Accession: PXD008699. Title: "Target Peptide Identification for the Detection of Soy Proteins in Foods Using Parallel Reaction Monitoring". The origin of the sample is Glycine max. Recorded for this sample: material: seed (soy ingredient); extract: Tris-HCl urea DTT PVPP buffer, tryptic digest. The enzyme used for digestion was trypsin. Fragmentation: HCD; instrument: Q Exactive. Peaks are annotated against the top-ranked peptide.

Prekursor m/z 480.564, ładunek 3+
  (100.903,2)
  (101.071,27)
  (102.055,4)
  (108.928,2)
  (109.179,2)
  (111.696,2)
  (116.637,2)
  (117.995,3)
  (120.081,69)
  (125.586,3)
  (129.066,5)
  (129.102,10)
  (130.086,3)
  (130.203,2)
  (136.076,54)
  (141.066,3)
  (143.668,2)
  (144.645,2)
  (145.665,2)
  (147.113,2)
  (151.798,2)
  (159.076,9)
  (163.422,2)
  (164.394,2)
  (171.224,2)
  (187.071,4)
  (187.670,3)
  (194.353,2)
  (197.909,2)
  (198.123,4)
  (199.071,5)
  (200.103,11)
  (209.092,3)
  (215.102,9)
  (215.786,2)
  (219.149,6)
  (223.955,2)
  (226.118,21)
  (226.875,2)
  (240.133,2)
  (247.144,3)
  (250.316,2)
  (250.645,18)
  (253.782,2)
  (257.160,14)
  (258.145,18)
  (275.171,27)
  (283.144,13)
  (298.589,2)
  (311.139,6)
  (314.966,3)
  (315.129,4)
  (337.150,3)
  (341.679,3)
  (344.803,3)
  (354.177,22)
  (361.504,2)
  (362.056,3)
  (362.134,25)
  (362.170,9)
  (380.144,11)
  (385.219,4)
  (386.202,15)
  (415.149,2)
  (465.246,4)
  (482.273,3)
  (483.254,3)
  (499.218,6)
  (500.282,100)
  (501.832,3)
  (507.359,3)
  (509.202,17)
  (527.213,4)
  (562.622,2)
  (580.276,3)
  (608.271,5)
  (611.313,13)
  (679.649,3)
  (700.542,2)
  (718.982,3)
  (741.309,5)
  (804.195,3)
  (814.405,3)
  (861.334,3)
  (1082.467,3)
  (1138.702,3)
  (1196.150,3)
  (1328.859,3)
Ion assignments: 147.113: y(1) +K, 275.171: y(2) +Q, 500.282: y(4) +PQ, 250.645: y(4)^2, 814.405: y(7) +DAQ, 380.144: b(3) +ESY, 527.213: b(4) +F, 741.309: b(6) +VD, 129.102: y(1)-18, 130.086: y(1)-17, 257.160: y(2)-18, 258.145: y(2)-17, 385.219: y(3)-18, 386.202: y(3)-17, 482.273: y(4)-18, 483.254: y(4)-17, 611.313: y(5)-17, 341.679: y(6)-17^2, 199.071: b(2)-18, 362.134: b(3)-18, 509.202: b(4)-18, 608.271: b(5)-18, 102.055: a(1), 499.218: a(4), 159.076: int DA-28, 187.071: int DA, 198.123: int QP-28, 200.103: int AQ, 215.102: int VD, 219.149: int FV-28, 226.118: int QP, 247.144: int FV, 283.144: int YF-28, 311.139: int YF, 315.129: int DAQ, 354.177: int QPQ, 362.170: int FVD, 101.071: immonium Q, 120.081: immonium F, 136.076: immonium Y
Best match: ESYFVDAQPQQK
Reliability: 99%
Other possibilities: none found
Modified residues: none | Elemental formula: C64H94N16O22 | Calculated monoisotopic mass: 1438.6729 Da | Bond coverage: 7 of 11 | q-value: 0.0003 | Precursor neutral mass: 1438.670 Da | Stretches of unproven order: E1-Y3, A7-Q8, P9-Q10